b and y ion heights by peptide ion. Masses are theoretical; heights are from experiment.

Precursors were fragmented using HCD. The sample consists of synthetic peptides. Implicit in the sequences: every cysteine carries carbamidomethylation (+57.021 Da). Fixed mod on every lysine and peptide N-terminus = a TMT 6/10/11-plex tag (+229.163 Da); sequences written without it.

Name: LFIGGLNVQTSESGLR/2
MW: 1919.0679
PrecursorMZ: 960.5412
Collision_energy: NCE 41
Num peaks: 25
175.119 380 y1
288.203 30 y2
343.254 999 b1
345.224 70 y3
432.257 320 y4
490.323 719 b2
561.299 50 y5
602.320 20 y11^2+
603.407 170 b3
648.331 70 y6
660.428 120 b4
717.450 250 b5
749.379 60 y7
830.534 130 b6
877.437 50 y8
944.577 210 b7
976.506 50 y9
1043.645 60 b8
1090.549 50 y10
1171.704 20 b9
1203.633 20 y11
1260.654 40 y12
1317.676 150 y13
1430.760 70 y14
1577.828 70 y15

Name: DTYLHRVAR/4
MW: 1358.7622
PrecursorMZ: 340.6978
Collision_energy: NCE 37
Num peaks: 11
175.119 440 y1
213.466 30 y5^3+
246.156 100 y2
251.166 70 y4^2+
319.696 619 y5^2+
345.197 999 b1
376.238 470 y6^2+
446.245 679 b2
457.770 40 y7^2+
501.326 30 y4
609.308 100 b3

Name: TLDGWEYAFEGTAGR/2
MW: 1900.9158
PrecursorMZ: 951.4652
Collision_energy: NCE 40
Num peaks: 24
175.119 500 y1
232.140 130 y2
303.178 160 y3
331.218 729 b1
369.182 30 y7^2+
404.225 70 y4
444.302 230 b2
461.247 769 y5
559.329 999 b3
590.289 120 y6
616.350 410 b4
737.358 110 y7
802.430 390 b5
808.395 140 y8
931.472 769 b6
971.458 270 y9
1094.536 220 b7
1100.501 100 y10
1165.573 180 b8
1286.580 40 y11
1312.641 20 b9
1343.601 490 y12
1458.628 70 y13
1571.713 40 y14

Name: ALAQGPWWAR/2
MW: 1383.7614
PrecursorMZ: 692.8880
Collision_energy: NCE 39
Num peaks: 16
175.119 969 y1
246.156 150 y2
301.207 999 b1
414.291 619 b2
432.235 80 y3
485.328 490 b3
613.387 500 b4
670.409 719 b5
715.367 110 y5
767.461 70 b6
772.389 230 y6
900.448 130 y7
953.541 330 b7
971.485 310 y8
1084.569 250 y9
1139.620 40 b8

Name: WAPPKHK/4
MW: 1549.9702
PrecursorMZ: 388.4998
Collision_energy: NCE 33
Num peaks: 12
257.171 270 y2^2+
323.220 30 y4^3+
355.571 210 y5^3+
376.276 420 y1
416.250 210 b1
435.800 300 y3^2+
484.326 859 y4^2+
487.287 999 b2
513.335 340 y2
519.829 440 b5^2+
532.853 150 y5^2+
568.371 50 y6^2+

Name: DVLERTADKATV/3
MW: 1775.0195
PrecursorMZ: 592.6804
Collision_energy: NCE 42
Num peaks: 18
118.086 40 y1
219.134 120 y2
345.197 649 b1
421.750 190 b5^2+
444.266 569 b2
472.274 40 b6^2+
507.793 70 b7^2+
545.825 180 y8^2+
557.350 579 b3
565.306 999 b8^2+
647.429 559 y4
666.888 200 y10^2+
686.392 490 b4
716.422 490 y11^2+
762.456 260 y5
833.493 150 y6
934.541 180 y7
1129.605 90 b8

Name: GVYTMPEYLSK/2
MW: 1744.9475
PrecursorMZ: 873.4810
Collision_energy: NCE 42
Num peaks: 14
287.192 859 b1
376.276 500 y1
386.260 999 b2
463.308 529 y2
549.323 849 b3
576.392 220 y3
650.371 929 b4
739.455 210 y4
781.412 290 b5
868.498 50 y5
965.551 320 y6
1007.507 100 b7
1096.591 40 y7
1170.570 30 b8

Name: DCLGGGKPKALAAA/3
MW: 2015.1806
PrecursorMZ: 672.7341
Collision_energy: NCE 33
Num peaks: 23
161.092 96 y2
232.129 38 y3
345.197 999 b1
505.228 403 b2
573.821 903 b7^2+
614.413 96 y8^2+
618.312 231 b3
622.347 38 b8^2+
642.924 115 y9^2+
671.435 115 y10^2+
675.333 134 b4
699.945 288 y11^2+
732.355 77 b5
756.487 154 y12^2+
773.508 38 y6
789.376 58 b6
800.976 154 b9^2+
836.503 365 y13^2+
870.561 461 y7
893.037 38 b11^2+
928.555 38 b12^2+
1146.634 58 b7
1398.883 19 y11

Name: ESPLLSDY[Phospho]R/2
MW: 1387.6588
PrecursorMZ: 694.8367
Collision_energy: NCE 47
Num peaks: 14
175.119 330 y1
359.213 380 b1
418.149 999 y2
446.245 350 b2
533.176 30 y3
543.298 50 b3
620.208 40 y4
656.382 170 b4
733.292 30 y5
769.466 20 b5
846.376 10 y6
943.428 30 y7
971.525 20 b7
1030.460 20 y8

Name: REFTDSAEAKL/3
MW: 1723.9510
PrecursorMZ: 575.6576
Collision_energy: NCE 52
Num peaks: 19
132.102 70 y1
193.639 370 b1^2+
258.161 240 b2^2+
331.695 60 b3^2+
382.219 120 b4^2+
386.271 340 b1
439.732 999 b5^2+
483.248 150 b6^2+
489.360 380 y2
515.314 120 b2
518.767 40 b7^2+
560.397 350 y3
583.288 30 b8^2+
662.382 40 b3
689.440 90 y4
760.477 40 y5
763.430 60 b4
878.457 290 b5
965.489 50 b6

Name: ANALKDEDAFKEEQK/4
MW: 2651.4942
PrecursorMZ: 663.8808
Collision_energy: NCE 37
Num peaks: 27
301.207 214 b1
376.276 428 y1
415.250 143 b2
478.818 214 b5^2+
486.287 143 b3
504.334 214 y2
536.332 999 b6^2+
560.342 143 y5^2+
599.371 143 b4
600.853 143 b7^2+
631.035 71 b11^3+
633.377 214 y3
633.877 143 y6^2+
658.367 999 b8^2+
669.395 785 y7^2+
674.049 143 b12^3+
685.384 71 y11^3+
693.885 71 b9^2+
717.063 143 b13^3+
723.079 71 y12^3+
726.909 143 y8^2+
746.758 71 y13^3+
759.749 71 b14^3+
762.419 214 y4
784.772 143 y14^3+
791.430 642 y9^2+
848.943 214 y10^2+

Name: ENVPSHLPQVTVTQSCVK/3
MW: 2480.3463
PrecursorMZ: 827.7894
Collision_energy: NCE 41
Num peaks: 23
359.213 130 b1
376.276 430 y1
447.238 330 b6^2+
473.256 519 b2
475.344 190 y2
503.780 130 b7^2+
552.306 30 b8^2+
572.324 999 b3
616.335 80 b9^2+
635.375 170 y3
665.869 20 b10^2+
669.377 90 b4
722.407 330 y4
738.408 240 y11^2+
756.409 739 b5
850.465 120 y5
893.468 420 b6
951.513 280 y6
1006.552 120 b7
1050.582 90 y7
1151.629 100 y8
1250.698 40 y9
1475.809 20 y11

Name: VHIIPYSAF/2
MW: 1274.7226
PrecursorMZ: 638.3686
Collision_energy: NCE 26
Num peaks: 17
166.086 40 y1
237.123 30 y2
324.155 20 y3
329.239 10 b1
346.736 70 b4^2+
395.263 50 b5^2+
466.298 60 b2
476.795 70 b6^2+
520.311 60 b7^2+
555.829 40 b8^2+
579.382 210 b3
584.271 340 y5
692.466 999 b4
697.356 20 y6
952.582 60 b6
1039.614 30 b7
1110.651 10 b8